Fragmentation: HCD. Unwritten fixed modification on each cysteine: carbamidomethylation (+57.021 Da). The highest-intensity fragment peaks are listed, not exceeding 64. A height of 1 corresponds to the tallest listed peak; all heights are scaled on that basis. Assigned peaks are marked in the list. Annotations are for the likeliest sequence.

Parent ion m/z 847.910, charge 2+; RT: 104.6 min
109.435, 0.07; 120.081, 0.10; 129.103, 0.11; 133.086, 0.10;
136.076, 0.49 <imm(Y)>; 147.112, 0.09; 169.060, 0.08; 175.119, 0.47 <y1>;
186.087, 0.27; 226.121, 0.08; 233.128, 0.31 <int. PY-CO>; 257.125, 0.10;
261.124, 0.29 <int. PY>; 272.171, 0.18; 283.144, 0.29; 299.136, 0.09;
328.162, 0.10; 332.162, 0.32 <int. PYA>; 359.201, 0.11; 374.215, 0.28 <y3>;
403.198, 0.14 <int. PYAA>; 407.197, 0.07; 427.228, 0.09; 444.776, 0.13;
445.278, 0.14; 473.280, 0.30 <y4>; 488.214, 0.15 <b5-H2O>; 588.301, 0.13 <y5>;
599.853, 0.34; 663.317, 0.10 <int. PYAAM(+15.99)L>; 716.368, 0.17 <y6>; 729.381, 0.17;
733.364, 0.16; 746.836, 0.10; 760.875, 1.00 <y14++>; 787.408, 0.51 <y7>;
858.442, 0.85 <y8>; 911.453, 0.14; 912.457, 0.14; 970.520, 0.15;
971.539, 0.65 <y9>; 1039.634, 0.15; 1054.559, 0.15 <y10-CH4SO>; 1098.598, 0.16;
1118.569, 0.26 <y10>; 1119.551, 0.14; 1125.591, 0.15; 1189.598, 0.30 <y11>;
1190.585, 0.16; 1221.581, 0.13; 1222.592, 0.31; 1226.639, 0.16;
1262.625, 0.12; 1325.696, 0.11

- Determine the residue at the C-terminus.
  Arginine (R)

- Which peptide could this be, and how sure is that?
  SSPYAAM(+15.99)LAAQDVAQR, probability 99%

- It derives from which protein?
  Small ribosomal subunit protein uS11 (RPS14, P62263), residues 69 to 84.